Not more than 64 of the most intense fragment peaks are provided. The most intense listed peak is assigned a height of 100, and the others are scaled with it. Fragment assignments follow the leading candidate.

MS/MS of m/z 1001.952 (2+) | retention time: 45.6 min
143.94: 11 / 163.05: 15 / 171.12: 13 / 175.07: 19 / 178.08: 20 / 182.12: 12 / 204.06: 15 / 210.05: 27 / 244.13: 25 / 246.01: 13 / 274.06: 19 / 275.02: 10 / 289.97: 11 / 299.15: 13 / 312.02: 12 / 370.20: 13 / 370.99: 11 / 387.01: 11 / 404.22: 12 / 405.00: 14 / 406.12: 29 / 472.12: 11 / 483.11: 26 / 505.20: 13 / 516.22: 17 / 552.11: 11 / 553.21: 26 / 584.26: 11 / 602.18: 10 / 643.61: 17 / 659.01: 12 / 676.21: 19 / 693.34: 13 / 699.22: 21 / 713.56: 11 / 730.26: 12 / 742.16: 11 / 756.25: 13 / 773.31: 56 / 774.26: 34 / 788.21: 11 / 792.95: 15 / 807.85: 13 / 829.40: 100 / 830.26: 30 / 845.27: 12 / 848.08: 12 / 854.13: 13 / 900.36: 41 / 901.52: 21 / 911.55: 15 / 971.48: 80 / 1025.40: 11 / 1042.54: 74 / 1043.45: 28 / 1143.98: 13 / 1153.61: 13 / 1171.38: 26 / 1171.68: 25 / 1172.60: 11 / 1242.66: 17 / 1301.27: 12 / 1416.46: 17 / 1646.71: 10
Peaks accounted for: 175.07 y1, 210.05 b2-H2O, 246.01 y2, 602.18 y5-NH3, 829.40 y7, 830.26 y7 13C, 900.36 y8, 901.52 y8 13C, 971.48 y9, 1042.54 y10, 1043.45 y10 13C, 1171.68 y11, 1172.60 y11 13C, 1242.66 y12, 1646.71 y15
Rank 1: INEC[+57.0215]DEAEAAAPLC[+57.0215]VNAR [99%]
Mods: carbamidomethylation on C4 and carbamidomethylation on C14
Monoisotopic mass: 2001.8884 Da
Intensity explained: 39%
Bonds covered: 9 of 17
Observed mass: 2001.889 Da
Specificity: one end was not made by the enzyme
Order taken from the database: I1-E3, C4-E6, P12-N16

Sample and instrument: Proteins were subjected to digestion with trypsin. Fragmentation | HCD. Expect fragment mass errors of up to 0.5 m/z.